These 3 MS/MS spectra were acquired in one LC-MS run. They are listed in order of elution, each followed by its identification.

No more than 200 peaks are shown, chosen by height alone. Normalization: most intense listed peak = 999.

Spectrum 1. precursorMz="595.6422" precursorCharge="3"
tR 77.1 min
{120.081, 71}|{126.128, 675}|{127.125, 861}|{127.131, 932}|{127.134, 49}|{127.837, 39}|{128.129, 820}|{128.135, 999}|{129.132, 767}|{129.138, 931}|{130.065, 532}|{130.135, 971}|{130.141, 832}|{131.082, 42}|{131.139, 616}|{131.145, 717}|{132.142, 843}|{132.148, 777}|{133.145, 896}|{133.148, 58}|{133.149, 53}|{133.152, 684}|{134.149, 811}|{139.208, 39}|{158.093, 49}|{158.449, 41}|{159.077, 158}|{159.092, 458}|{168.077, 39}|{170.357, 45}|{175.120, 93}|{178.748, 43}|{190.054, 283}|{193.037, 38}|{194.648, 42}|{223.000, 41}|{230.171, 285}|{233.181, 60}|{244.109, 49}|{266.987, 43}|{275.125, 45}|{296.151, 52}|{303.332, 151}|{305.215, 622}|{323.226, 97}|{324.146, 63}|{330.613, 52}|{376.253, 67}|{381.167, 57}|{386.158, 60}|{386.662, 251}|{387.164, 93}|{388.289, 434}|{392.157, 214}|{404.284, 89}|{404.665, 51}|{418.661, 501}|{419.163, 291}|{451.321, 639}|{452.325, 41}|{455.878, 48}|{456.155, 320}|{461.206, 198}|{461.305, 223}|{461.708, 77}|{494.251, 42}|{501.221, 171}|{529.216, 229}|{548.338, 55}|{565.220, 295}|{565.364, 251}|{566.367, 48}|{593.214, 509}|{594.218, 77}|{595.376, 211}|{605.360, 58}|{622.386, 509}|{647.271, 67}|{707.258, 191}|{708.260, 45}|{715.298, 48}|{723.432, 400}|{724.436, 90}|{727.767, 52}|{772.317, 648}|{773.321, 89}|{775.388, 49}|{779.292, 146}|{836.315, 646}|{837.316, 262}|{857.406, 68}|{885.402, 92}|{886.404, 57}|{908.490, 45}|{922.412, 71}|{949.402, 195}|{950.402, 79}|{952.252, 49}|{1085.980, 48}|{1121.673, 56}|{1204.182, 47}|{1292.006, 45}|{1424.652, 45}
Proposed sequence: [Acetyl]-M[Oxidation]EHHWGLITGNK[TMTpro]
Certainty: 99%
What each peak is: 451.321 [y1] | 565.364 [y2] | 622.386 [y3] | 723.432 [y4] | 190.054 [b1] | 456.155 [b3] | 593.214 [b4] | 779.292 [b5] | 836.315 [b6] | 418.661 [b6²⁺] | 949.402 [b7] | 548.338 [y2-NH3] | 605.360 [y3-NH3] | 392.157 [b3-CH4SO] | 529.216 [b4-CH4SO] | 715.298 [b5-CH4SO] | 772.317 [b6-CH4SO] | 885.402 [b7-CH4SO] | 565.220 [a4] | 131.082 [int(TG-CO)] | 159.077 [int(TG)] | 244.109 [int(WG)] | 275.125 [int(HH)] | 296.151 [int(HW-CO)] | 324.146 [int(HW)] | 381.167 [int(HWG)] | 461.206 [int(HHW)] | 494.251 [int(HWGL)] | 159.092 [imm W] | 305.215 [cleaved tag] | 126.128 [reporter] | 127.125 [reporter] | 127.131 [reporter] | 127.134 [reporter] | 128.129 [reporter] | 128.135 [reporter] | 129.132 [reporter] | 129.138 [reporter] | 130.135 [reporter] | 130.141 [reporter] | 131.139 [reporter] | 131.145 [reporter] | 132.142 [reporter] | 132.148 [reporter] | 133.145 [reporter] | 133.148 [reporter] | 133.149 [reporter] | 133.152 [reporter] | 134.149 [reporter] | 419.163 [b6²⁺ M+1] | 452.325 [y1 M+1] | 566.367 [y2 M+1] | 594.218 [b4 M+1] | 724.436 [y4 M+1] | 773.321 [b6-CH4SO M+1] | 837.316 [b6 M+1] | 886.404 [b7-CH4SO M+1] | 950.402 [b7 M+1]

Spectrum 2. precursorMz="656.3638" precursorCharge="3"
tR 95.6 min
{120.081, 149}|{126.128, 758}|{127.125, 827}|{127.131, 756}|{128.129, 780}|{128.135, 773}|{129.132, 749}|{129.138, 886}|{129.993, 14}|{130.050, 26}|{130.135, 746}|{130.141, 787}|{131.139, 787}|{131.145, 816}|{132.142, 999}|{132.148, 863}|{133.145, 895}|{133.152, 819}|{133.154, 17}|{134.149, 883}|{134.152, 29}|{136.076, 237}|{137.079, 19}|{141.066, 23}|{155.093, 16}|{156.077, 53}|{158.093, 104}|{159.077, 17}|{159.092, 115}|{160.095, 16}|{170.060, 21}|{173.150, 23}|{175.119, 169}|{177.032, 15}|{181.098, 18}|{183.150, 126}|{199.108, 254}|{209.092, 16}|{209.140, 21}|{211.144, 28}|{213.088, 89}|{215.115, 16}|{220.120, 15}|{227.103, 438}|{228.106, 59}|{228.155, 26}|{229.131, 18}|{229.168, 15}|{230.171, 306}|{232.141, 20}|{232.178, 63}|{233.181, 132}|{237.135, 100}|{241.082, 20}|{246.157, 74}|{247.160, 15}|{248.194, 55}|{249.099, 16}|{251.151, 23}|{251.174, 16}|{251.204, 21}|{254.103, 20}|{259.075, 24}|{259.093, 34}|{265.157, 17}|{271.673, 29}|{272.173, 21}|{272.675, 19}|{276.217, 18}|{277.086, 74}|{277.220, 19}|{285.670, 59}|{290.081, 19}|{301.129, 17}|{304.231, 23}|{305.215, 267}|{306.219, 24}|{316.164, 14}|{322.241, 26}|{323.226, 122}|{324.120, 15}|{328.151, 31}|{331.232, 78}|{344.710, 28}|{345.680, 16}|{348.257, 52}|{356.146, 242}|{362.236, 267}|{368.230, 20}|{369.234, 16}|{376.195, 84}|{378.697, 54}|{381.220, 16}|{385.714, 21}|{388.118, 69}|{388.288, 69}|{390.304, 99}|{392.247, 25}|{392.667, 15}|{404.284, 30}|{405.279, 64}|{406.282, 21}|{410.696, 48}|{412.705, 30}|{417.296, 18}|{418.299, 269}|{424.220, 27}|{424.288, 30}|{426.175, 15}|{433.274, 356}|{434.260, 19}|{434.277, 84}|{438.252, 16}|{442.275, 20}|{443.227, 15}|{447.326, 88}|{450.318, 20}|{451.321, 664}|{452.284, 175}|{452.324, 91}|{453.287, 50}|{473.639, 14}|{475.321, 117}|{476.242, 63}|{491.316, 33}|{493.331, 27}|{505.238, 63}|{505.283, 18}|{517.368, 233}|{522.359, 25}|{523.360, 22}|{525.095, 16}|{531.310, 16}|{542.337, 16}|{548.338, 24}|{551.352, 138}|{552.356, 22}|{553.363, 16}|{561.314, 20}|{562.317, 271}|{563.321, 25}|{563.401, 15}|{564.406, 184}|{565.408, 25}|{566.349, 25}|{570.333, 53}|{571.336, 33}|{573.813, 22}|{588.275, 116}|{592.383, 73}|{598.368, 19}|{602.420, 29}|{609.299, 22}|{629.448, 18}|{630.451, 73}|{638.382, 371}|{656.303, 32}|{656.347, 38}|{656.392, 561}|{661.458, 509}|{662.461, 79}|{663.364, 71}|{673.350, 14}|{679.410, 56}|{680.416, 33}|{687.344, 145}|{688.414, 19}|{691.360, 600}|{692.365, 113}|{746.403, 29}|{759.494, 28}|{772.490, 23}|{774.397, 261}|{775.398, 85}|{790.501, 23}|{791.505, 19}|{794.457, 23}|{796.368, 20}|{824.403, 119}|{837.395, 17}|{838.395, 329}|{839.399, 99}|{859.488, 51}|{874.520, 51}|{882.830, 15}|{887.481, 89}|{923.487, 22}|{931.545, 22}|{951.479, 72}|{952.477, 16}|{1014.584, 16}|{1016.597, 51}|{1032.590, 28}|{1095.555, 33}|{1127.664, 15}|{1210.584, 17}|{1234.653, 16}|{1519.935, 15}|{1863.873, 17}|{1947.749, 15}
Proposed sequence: [TMTpro]-GAEEM[Oxidation]LPEEPLK[TMTpro]
Certainty: 99%
What each peak is: 451.321 [y1] | 564.406 [y2] | 661.458 [y3] | 331.232 [y3²⁺] | 790.501 [y4] | 1016.597 [y6] | 362.236 [b1] | 433.274 [b2] | 562.317 [b3] | 691.360 [b4] | 838.395 [b5] | 951.479 [b6] | 772.490 [y4-H2O] | 673.350 [b4-H2O] | 774.397 [b5-CH4SO] | 887.481 [b6-CH4SO] | 405.279 [a2] | 663.364 [a4] | 923.487 [a6] | 356.146 [int(PEE)] | 305.215 [cleaved tag] | 126.128 [reporter] | 127.125 [reporter] | 127.131 [reporter] | 128.129 [reporter] | 128.135 [reporter] | 129.132 [reporter] | 129.138 [reporter] | 130.135 [reporter] | 130.141 [reporter] | 131.139 [reporter] | 131.145 [reporter] | 132.142 [reporter] | 132.148 [reporter] | 133.145 [reporter] | 133.152 [reporter] | 133.154 [reporter] | 134.149 [reporter] | 134.152 [reporter] | 306.219 [cleaved tag M+1] | 406.282 [a2 M+1] | 434.277 [b2 M+1] | 452.324 [y1 M+1] | 563.321 [b3 M+1] | 565.408 [y2 M+1] | 662.461 [y3 M+1] | 692.365 [b4 M+1] | 775.398 [b5-CH4SO M+1] | 791.505 [y4 M+1] | 839.399 [b5 M+1] | 952.477 [b6 M+1]

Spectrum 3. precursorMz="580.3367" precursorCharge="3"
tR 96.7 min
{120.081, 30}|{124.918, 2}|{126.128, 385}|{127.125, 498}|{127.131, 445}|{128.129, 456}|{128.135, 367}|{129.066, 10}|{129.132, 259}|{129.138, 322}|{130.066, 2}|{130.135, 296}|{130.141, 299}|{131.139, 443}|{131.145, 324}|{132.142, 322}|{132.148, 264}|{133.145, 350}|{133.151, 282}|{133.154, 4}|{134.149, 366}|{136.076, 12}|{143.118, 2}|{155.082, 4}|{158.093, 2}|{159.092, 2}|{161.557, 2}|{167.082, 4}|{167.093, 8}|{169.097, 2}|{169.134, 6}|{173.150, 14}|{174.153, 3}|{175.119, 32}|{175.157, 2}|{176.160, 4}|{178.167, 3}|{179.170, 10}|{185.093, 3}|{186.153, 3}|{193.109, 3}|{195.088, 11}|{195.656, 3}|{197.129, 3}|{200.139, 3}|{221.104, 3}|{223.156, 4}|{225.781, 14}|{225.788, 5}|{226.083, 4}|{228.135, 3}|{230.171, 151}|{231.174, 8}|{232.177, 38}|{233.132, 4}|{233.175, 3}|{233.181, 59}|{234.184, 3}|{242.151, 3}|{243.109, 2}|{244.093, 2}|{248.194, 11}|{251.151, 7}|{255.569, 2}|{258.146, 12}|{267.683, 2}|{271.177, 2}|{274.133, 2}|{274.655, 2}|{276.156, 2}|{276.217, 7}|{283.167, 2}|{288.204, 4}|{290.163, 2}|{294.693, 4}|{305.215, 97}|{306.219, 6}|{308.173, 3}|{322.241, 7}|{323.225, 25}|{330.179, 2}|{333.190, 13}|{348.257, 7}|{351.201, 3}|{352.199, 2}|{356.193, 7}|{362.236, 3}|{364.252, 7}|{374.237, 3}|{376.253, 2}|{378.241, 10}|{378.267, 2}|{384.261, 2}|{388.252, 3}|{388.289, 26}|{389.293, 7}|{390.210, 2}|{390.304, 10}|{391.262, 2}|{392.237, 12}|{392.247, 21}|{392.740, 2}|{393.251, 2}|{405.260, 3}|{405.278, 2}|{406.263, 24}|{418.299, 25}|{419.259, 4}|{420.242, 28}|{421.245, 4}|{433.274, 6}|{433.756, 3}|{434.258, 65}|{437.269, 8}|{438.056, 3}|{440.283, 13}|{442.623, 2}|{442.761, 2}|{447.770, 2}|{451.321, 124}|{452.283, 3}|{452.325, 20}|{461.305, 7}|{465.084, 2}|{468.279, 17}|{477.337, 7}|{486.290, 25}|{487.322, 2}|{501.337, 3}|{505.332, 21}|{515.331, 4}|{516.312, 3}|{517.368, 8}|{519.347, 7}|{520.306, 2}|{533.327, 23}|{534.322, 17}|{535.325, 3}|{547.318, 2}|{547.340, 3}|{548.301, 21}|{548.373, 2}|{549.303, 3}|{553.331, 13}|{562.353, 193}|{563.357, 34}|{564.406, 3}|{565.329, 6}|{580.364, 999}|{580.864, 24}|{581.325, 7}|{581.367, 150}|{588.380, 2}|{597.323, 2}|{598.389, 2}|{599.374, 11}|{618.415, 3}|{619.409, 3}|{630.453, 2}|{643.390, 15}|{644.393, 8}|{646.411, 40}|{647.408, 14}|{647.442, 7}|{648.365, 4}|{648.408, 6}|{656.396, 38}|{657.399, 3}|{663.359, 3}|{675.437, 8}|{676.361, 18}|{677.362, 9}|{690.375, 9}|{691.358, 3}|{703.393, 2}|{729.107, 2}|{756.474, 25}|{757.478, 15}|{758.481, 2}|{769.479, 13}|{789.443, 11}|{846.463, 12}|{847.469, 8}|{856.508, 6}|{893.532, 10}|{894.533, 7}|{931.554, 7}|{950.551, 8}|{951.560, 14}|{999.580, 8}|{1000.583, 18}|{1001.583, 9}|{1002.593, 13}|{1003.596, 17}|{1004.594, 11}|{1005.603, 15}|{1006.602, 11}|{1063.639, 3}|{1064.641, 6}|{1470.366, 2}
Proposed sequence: [TMTpro]-DQQLGHLQNLLR
Certainty: 90%
What each peak is: 175.119 [y1] | 288.204 [y2] | 515.331 [y4] | 643.390 [y5] | 756.474 [y6] | 893.532 [y7] | 950.551 [y8] | 1063.639 [y9] | 420.242 [b1] | 548.301 [b2] | 676.361 [b3] | 789.443 [b4] | 846.463 [b5] | 158.093 [y1-NH3] | 271.177 [y2-NH3] | 384.261 [y3-NH3] | 392.247 [a1] | 520.306 [a2] | 648.365 [a3] | 305.215 [cleaved tag] | 126.128 [reporter] | 127.125 [reporter] | 127.131 [reporter] | 128.129 [reporter] | 128.135 [reporter] | 129.132 [reporter] | 129.138 [reporter] | 130.135 [reporter] | 130.141 [reporter] | 131.139 [reporter] | 131.145 [reporter] | 132.142 [reporter] | 132.148 [reporter] | 133.145 [reporter] | 133.151 [reporter] | 133.154 [reporter] | 134.149 [reporter] | 306.219 [cleaved tag M+1] | 393.251 [a1 M+1] | 421.245 [b1 M+1] | 549.303 [b2 M+1] | 644.393 [y5 M+1] | 677.362 [b3 M+1] | 757.478 [y6 M+1] | 758.481 [y6 M+2] | 847.469 [b5 M+1] | 894.533 [y7 M+1]

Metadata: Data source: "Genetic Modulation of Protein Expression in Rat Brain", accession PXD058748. The biological source of the sample is Rattus norvegicus. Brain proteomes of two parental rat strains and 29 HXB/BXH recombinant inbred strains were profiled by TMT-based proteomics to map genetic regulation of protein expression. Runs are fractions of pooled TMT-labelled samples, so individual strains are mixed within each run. Experimental condition: material: whole brain. Enzymatic digestion was performed using trypsin. Instrument: Orbitrap Fusion (fragmentation by HCD).